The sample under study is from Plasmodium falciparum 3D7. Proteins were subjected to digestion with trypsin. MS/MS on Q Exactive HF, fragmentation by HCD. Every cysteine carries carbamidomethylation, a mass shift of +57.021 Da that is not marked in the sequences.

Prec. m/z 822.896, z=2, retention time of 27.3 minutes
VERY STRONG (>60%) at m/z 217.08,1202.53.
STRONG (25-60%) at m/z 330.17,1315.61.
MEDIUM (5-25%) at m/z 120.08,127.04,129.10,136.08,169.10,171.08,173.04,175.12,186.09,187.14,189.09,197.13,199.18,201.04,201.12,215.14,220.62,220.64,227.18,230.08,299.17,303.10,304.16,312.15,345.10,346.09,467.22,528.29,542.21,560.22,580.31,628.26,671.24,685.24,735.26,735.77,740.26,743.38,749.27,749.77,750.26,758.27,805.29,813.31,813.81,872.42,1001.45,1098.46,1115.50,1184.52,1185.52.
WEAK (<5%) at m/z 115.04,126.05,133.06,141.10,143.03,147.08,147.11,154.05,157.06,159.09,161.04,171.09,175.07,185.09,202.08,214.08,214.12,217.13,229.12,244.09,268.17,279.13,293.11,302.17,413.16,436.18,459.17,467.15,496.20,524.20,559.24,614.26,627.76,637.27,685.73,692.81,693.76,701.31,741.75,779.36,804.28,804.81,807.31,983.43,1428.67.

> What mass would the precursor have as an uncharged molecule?
It is 1643.777 Da, since (m/z − 1.00728) × 2 gives that value.

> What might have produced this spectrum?
SELISNEEYIYER, 99%

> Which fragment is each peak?
175.12  y1 +R
304.16  y2 +E
467.22  y3 +Y
580.31  y4 +I
743.38  y5 +Y
872.42  y6 +E
1001.45  y7 +E
1115.50  y8 +N
1202.53  y9 +S
1315.61  y10 +I
217.08  b2 +SE
330.17  b3 +L
1184.52  y9-H2O
312.15  b3-H2O
189.09  a2
302.17  a3
199.18  internal LI-CO
201.12  internal IS
202.08  internal SN
227.18  internal LI
244.09  internal NE
293.11  internal EY
136.08  imm(Y)
1185.52  y9-H2O iso1

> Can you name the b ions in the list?
b2 and b3.

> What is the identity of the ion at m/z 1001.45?
m/z 1001.45, ion y7, the last 7 residues (EEYIYER), charge 1+.

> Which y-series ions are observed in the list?
y1, y2, y3, y4, y5, y6, y7, y8, y9 and y10.